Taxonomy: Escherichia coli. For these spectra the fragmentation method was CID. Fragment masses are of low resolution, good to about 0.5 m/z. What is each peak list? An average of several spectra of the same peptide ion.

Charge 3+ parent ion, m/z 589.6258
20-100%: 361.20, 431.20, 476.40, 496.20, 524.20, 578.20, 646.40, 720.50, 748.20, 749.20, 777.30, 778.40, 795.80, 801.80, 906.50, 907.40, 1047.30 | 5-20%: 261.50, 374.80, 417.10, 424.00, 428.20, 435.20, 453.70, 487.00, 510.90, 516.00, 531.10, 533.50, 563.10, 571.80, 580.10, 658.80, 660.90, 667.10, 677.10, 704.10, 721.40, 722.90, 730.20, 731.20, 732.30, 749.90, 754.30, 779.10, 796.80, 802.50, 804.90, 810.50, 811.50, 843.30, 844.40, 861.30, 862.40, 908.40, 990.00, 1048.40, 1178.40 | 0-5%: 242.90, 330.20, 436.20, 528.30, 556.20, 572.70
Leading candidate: SAFEQNALEGMLDTLK
Assignment confidence: 0.99
Runners-up: none close
Modifications: none
Elemental formula: C76H123N19O27S
Bonds covered: 12 of 15
From protein: Malate dehydrogenase (mdh, P61889)
Protein positions: 285-300
Protein's organism: Escherichia coli
Order taken from the database: S1-A2, F3-E4, L15-K16
Annotated peaks:
- y7, 777.30
- y4, 476.40
- b7, 748.20
- y8, 906.50
- b10, 1047.30
- b8²⁺, 431.20
- y7+i, 778.40
- b7+i, 749.20
- y8+i, 907.40
- b10²⁺, 524.20
- b15-H2O²⁺, 801.80
- y6, 720.50
- y3, 361.20
- b9²⁺, 496.20
- b12²⁺, 646.40
- b14²⁺, 754.30
- y13²⁺ or b7-NH3, 731.20
- y8²⁺, 453.70
- y14²⁺, 804.90
- b8, 861.30
- y12²⁺, 667.10
- b4-H2O, 417.10
- y6+i, 721.40
- b7-H2O, 730.20
- b13²⁺, 704.10
- b6, 677.10
- b10+i, 1048.40
- b8-H2O, 843.30
- b11, 1178.40
- b4, 435.20
- b5, 563.10